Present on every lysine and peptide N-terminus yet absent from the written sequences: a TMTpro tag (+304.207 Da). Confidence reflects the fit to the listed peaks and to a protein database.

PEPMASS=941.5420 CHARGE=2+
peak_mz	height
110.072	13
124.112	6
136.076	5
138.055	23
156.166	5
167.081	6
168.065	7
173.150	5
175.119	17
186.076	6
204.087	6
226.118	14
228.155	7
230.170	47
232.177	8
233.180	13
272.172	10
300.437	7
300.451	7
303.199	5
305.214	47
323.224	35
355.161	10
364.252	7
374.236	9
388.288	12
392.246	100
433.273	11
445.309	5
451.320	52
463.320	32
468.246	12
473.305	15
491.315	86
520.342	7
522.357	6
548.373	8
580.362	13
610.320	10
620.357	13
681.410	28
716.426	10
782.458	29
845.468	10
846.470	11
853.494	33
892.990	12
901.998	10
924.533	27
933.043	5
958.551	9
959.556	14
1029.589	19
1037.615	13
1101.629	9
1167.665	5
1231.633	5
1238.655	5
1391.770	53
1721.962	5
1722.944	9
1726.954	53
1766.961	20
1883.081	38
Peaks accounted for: 392.246 [b1] | 491.315 [b2] | 1391.770 [y10] | 451.320 [y1] | 305.214 [tag ion] | 853.494 [y5] | 463.320 [a2] | 782.458 [y4] | 681.410 [y3] | 924.533 [y6] | 1029.589 [b7] | 473.305 [b2-H2O] | 226.118 [PQ internal] | 1037.615 [y7] | 580.362 [y2] | 468.246 [PQEL internal] | 846.470 [b5 iso1] | 845.468 [b5] | 355.161 [PQE internal] | 610.320 [PQELAA internal] | 716.426 [b4] | 958.551 [b6] | 364.252 [a1]
Best match: SVPQELAATTEK
Probability: 0.99
Runners-up: none
Mods: only the fixed ones | Monoisotopic mass: 1881.0704 Da | Precursor mass error: -0.5 ppm | Bond coverage: 10 of 11 | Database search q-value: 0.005 | Neutral mass: 1881.069 Da | Stretches of unproven order: P3-Q4

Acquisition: Species of origin: Homo sapiens. Sample details: material: left ventricular myocardium. Peptides were produced with trypsin as the protease. Spectrometer: Q Exactive HF-X. Processing: isotope clusters collapsed and converted to charge 1; other peaks left as measured.